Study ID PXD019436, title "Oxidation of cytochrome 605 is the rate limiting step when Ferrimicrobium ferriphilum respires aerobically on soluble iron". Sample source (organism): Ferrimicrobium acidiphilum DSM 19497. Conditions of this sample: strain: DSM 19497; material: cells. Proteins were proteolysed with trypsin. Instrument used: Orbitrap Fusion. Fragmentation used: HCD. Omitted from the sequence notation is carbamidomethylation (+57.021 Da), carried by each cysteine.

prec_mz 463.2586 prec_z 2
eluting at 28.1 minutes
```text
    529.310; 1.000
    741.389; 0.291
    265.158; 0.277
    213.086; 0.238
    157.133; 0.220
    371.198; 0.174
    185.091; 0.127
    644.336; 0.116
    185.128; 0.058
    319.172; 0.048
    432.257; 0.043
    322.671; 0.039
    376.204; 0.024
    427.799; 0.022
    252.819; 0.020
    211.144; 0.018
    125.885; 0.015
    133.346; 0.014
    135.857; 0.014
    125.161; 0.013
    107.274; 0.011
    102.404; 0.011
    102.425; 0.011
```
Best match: ALPDPLSGR (prob. 0.99)
PTMs: none; Molecular formula: C40H68N12O13; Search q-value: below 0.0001; Organism: Ferrimicrobium acidiphilum
Interpreted peaks: 157.133 is a2; 185.091 is int PD-CO; 185.128 is b2; 211.144 is int LP; 213.086 is int PD; 265.158 is y5 2+; 319.172 is y3; 322.671 is y6 2+; 371.198 is y7 2+; 432.257 is y4; 529.310 is y5; 644.336 is y6; 741.389 is y7